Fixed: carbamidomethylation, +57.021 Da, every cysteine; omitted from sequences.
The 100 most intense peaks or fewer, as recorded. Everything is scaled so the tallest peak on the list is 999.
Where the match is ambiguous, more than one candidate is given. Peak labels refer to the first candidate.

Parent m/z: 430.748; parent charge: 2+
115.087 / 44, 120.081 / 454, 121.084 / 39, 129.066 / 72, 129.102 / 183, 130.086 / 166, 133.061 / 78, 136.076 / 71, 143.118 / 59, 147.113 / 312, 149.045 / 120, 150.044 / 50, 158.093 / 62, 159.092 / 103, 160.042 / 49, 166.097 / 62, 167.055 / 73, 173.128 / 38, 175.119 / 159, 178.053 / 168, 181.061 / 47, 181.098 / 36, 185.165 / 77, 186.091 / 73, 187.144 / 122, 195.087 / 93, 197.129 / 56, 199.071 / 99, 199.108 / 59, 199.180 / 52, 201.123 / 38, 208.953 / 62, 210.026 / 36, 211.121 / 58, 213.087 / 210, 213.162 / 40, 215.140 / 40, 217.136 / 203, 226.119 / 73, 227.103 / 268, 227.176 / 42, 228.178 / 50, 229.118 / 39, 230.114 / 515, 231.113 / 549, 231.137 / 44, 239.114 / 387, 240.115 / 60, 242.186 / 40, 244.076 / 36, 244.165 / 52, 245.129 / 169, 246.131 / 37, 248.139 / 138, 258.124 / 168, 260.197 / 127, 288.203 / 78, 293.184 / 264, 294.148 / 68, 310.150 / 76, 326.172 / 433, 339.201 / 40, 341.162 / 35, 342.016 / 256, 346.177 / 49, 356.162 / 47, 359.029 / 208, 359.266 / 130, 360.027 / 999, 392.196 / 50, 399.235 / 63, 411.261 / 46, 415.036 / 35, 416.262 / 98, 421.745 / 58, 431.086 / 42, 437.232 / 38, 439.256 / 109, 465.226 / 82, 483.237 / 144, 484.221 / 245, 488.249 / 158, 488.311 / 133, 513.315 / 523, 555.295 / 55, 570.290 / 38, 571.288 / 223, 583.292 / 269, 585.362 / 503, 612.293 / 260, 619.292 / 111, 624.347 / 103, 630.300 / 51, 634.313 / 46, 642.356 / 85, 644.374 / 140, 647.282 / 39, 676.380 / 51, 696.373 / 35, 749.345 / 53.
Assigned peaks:
| m/z | ion |
|---|---|
| 147.113 | y1 |
| 260.197 | y2 |
| 359.266 | y3 |
| 488.311 | y4 |
| 585.362 | y5 |
| 293.184 | y5++ |
| 129.102 | y1-H2O |
| 130.086 | y1-NH3 |
| 242.186 | y2-H2O |
| 258.124 | b2-H2O |
| 356.162 | b3-NH3 |
| 484.221 | b4-H2O |
| 583.292 | b5-H2O |
| 696.373 | b6-H2O |
| 248.139 | a2 |
| 421.745 | prec-H2O++ |
| 326.172 | internal-PEV |
| 439.256 | internal-PEVI |
| 120.081 | imm. F |
| 121.084 | imm. F isotope |
Rank 1: QFPEVIK, probability 99%
Calculated mass: 859.4804 Da
Explained intensity: 29%
Backbone bonds with an ion: 5 of 6
From protein: Bromodomain adjacent to zinc finger domain protein 2A (Baz2a, Q91YE5)
Location: 581-587
Precursor neutral mass: 859.481 Da
Order not shown by the fragments: Q1-F2

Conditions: The sample analysed here came from Mus musculus. Recorded for this sample: strain: EGFP-SSC cell line; material: spermatogonial stem cell lysate; treatment: H3S10ph peptide bait; time: 48 h differentiation co-culture; extract: biotin-streptavidin peptide pull-down, on-bead digest. Peptides were generated by digestion with trypsin. Instrument | Orbitrap Fusion Lumos. The software merged each recognised isotope cluster into one peak at charge 1.